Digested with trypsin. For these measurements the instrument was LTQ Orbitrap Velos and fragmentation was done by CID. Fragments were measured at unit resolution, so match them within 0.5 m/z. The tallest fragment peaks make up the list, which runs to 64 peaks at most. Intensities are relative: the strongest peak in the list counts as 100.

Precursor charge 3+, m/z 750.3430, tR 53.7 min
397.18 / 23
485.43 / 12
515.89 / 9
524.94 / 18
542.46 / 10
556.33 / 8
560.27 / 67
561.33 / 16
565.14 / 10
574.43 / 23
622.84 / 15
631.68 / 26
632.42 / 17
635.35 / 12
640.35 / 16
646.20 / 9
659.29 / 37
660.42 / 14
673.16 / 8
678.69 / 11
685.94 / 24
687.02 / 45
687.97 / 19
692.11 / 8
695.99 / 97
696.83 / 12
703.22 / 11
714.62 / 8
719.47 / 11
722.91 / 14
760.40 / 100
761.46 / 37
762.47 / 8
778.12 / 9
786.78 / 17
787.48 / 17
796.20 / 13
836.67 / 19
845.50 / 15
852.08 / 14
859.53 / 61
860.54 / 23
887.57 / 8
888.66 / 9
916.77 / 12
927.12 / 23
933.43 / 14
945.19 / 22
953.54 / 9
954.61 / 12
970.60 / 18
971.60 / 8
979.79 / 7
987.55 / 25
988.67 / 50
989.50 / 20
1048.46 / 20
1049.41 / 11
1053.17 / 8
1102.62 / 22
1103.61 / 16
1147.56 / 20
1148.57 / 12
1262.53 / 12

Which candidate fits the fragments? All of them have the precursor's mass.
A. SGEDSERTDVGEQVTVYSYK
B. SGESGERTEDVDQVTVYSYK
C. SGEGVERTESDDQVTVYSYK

SGESGERTEDVDQVTVYSYK, listed as B. Per candidate, the matched b and y ions number 17 for A, 26 for B and 19 for C.

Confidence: 0.99
Ions assigned: 397.18 [y(3) +SYK] | 560.27 [y(4) +Y] | 659.29 [y(5) +V] | 760.40 [y(6) +T] | 859.53 [y(7) +V] | 987.55 [y(8) +Q] | 1102.62 [y(9) +D] | 852.08 [y(14)++] | 916.77 [y(15)++ +E] | 945.19 [y(16)++ +G] | 988.67 [y(17)++ +S] | 1053.17 [y(18)++ +E] | 933.43 [b(9)] | 1048.46 [b(10) +D] | 524.94 [b(10)++] | 1147.56 [b(11) +V] | 574.43 [b(11)++] | 1262.53 [b(12) +D] | 695.99 [b(13)++ +Q] | 796.20 [b(15)++ +VT] | 845.50 [b(16)++ +V] | 927.12 [b(17)++ +Y] | 515.89 [b(10)-H2O++] | 622.84 [b(12)-H2O++] | 687.02 [b(13)-H2O++] | 561.33 [y(4) iso1] | 660.42 [y(5) iso1] | 761.46 [y(6) iso1] | 860.54 [y(7) iso1] | 1049.41 [b(10) iso1] | 1103.61 [y(9) iso1] | 1148.57 [b(11) iso1]